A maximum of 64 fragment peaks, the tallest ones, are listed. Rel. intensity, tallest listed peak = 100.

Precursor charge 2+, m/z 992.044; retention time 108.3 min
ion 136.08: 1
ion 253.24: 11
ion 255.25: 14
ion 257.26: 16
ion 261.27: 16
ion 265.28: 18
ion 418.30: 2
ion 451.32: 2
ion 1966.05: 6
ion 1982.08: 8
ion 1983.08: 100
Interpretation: (tmtpro)-LYQSMNSQYLK(tmtpro) (prob. 60%)
Observed mass: 1982.073 Da
Assignments:
precursor 1983.08
y1 451.32
b1 418.30
immonium Y 136.08

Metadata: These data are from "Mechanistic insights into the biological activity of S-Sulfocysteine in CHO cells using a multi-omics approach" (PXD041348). Source species: Cricetulus griseus. Experimental condition: run type: fraction series; strain: CHO-K1 GS; material: cells; extract: tryptic peptides, high pH reversed-phase fraction; fraction: fraction 4. Proteolytic enzyme: trypsin. MS instrument: timsTOF Pro.